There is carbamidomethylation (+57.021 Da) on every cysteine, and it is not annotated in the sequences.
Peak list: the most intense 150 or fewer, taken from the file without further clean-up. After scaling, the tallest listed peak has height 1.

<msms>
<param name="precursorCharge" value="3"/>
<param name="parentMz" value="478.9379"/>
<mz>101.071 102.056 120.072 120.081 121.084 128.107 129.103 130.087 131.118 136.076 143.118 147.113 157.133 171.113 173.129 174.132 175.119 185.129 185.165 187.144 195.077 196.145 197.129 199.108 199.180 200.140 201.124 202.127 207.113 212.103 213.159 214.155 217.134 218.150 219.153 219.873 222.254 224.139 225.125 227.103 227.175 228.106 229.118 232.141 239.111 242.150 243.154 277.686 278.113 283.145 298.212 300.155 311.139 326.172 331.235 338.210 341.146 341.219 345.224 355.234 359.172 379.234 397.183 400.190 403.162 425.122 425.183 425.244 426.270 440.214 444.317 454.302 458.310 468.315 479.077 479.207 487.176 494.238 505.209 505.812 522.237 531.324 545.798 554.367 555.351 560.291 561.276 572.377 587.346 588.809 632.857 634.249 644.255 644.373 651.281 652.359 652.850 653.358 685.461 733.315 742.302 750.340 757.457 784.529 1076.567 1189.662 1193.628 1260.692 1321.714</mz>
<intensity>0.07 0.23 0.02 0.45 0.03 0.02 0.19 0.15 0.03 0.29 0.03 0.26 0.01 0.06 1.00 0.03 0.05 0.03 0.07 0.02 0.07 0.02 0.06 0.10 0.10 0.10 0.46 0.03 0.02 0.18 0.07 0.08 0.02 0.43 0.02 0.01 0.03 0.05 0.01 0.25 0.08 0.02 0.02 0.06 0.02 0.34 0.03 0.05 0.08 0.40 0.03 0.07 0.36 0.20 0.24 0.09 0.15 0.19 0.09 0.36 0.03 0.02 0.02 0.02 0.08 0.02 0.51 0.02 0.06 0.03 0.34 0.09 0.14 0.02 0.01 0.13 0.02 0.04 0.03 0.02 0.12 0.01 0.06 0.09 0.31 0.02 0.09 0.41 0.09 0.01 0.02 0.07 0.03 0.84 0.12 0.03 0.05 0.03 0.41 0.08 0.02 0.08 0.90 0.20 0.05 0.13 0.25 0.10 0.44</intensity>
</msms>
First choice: FYNPEVIQLIAK 99%
Molecular formula: C69H107N15O18
Calculated mass: 1433.7919 Da
Mass error: +0.0 ppm
Share of listed intensity explained: 67%
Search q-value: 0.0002
Taxon: Sordaria macrospora
Measured neutral mass: 1433.792 Da
Residues the ladder does not order: none
Peak annotations: 147.113: y1 | 218.150: y2 | 331.235: y3 | 444.317: y4 | 572.377: y5 | 685.461: y6 | 784.529: y7 | 505.812: y9^2 | 644.373: y11^2 | 311.139: b2 | 425.183: b3 | 522.237: b4 | 651.281: b5 | 750.340: b6 | 129.103: y1-H2O | 130.087: y1-NH3 | 200.140: y2-H2O | 201.124: y2-NH3 | 555.351: y5-NH3 | 505.209: b4-NH3 | 634.249: b5-NH3 | 733.315: b6-NH3 | 283.145: a2 | 494.238: a4 | 157.133: internal IA-CO | 185.129: internal IA | 185.165: internal VI-CO | 199.108: internal PE-CO | 199.180: internal LI-CO | 212.103: internal NP | 213.159: internal VI | 214.155: internal IQ-CO | 227.103: internal PE | 227.175: internal LI | 229.118: internal EV | 242.150: internal IQ | 278.113: internal YN | 298.212: internal LIA | 326.172: internal PEV | 341.146: internal NPE | 341.219: internal VIQ | 355.234: internal IQL | 426.270: internal QLIA | 440.214: internal NPEV | 454.302: internal VIQL | 468.315: internal IQLI | 101.071: Imm-Q | 102.056: Imm-E | 120.081: Imm-F | 136.076: Imm-Y | 121.084: Imm-F+i | 202.127: y2-NH3+i | 219.153: y2+i | 228.106: internal PE+i | 243.154: internal IQ+i

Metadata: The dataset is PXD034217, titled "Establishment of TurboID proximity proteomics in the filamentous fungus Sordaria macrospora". Material from Sordaria macrospora was analysed. Recorded for this sample: material: mycelium; medium: Sordaria Westergaard's medium with 50 nM biotin and 40 mg/L arginine; time: 4 days growth; treatment: biotin boost 10 µM, 30 min; extract: biotin affinity purification (Strep-Tactin). Protease used: trypsin. Tandem mass spectra were obtained on Q Exactive HF. Charge deconvolution was applied to those fragments whose charge was readable.